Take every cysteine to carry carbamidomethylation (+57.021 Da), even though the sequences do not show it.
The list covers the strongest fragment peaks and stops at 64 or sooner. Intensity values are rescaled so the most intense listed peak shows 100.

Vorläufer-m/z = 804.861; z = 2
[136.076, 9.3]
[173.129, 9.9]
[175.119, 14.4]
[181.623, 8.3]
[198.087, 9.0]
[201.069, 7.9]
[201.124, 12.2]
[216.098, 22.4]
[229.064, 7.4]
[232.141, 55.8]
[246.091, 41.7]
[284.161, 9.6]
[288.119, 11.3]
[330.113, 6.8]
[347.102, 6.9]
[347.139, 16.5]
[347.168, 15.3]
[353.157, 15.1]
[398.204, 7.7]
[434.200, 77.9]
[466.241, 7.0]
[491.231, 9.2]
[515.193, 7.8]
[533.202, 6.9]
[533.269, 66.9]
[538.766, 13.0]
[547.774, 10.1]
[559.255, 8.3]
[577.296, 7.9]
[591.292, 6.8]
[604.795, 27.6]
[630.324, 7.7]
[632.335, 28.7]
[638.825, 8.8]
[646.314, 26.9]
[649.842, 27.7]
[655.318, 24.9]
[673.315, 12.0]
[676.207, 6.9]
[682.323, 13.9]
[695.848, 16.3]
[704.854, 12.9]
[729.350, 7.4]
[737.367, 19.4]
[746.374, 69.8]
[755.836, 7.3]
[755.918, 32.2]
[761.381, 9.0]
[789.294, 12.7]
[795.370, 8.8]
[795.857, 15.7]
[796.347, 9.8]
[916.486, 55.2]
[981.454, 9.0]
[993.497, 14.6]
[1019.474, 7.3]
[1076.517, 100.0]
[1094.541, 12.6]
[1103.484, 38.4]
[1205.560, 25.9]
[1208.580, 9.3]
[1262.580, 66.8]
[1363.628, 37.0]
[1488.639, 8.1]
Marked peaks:
ion	m/z
y1	175.119
y2	232.141
y3	347.168
y4	434.200
y5	533.269
y6	632.335
y7	746.374
y9	916.486
y10	1076.517
y10^2+	538.766
y11	1205.560
y12	1262.580
y13	1363.628
y13^2+	682.323
b2	246.091
b3	347.139
b5	533.202
y7-17	729.350
y13-18^2+	673.315
b2-17	229.064
b3-17	330.113
b5-18	515.193
b6-17	676.207
b7-17	789.294
p-18^2+	795.857
p-17^2+	796.347
int NT-18	198.087
int NT	216.098
int TGE	288.119
int GEC	347.102
Candidates, best first:
* MNTGECLGNVVSDGR [almost certain, 98%]
Modifications: only the fixed ones
Molecular formula: C62H105N21O25S2
Theoretical neutral mass: 1607.7032 Da
Matched intensity: 65%

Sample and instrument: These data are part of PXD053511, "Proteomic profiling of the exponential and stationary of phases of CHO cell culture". The analysed material came from Cricetulus griseus. The sample was digested using trypsin. Note that the data were acquired on Orbitrap Eclipse with HCD fragmentation.